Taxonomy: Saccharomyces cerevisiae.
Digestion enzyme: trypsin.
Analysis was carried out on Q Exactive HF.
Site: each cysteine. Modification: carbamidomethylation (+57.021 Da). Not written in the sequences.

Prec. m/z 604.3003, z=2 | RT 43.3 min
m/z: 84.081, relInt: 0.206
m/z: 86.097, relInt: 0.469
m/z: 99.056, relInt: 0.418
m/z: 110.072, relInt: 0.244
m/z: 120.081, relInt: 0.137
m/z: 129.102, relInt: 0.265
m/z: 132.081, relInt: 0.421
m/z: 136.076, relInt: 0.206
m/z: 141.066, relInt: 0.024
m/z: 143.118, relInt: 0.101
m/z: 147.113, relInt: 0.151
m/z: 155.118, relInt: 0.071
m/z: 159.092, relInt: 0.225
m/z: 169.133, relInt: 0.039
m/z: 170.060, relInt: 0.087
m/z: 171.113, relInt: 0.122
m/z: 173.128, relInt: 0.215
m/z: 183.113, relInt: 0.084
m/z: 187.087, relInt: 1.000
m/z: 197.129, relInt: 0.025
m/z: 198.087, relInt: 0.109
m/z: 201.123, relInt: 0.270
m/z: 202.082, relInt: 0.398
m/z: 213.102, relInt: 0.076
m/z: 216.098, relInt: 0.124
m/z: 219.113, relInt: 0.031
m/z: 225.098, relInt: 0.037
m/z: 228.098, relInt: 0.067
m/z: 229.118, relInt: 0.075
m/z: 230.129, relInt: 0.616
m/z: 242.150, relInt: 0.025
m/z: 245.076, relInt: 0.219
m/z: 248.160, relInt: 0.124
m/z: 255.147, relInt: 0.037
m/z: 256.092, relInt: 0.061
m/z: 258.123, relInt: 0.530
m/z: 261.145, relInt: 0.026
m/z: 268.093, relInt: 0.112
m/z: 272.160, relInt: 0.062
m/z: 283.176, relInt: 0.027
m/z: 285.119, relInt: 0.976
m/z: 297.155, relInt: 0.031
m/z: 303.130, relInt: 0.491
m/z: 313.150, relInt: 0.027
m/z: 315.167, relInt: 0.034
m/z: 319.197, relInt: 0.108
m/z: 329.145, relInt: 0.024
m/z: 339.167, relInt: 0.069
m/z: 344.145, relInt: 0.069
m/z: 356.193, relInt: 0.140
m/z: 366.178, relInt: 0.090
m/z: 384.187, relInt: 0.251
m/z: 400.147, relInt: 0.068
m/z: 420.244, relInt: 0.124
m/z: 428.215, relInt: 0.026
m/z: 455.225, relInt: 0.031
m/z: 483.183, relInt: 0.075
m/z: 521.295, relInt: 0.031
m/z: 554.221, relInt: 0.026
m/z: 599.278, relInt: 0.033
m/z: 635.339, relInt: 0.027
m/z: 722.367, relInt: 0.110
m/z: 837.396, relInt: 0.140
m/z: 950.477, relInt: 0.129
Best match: AWLDSNTTATK
How sure: firm, 99%
Chemical formula: C52H82N14O19
Calculated mass: 1206.5881 Da
Explained intensity: 44%
Bond coverage: 9 of 10
Protein: Heat shock protein SSA2 (SSA2, P10592)
Taxon: Saccharomyces cerevisiae
Measured neutral mass: 1206.586 Da
Peak annotations: 84.081 (immonium K-NH3); 86.097 (immonium L/I); 129.102 (y1-H2O); 147.113 (y1); 159.092 (immonium W); 230.129 (a2); 248.160 (y2); 258.123 (b2); 285.119 (int(SNT-H2O)); 303.130 (int(SNT)); 319.197 (y3); 420.244 (y4); 521.295 (y5); 635.339 (y6); 722.367 (y7); 837.396 (y8); 950.477 (y9)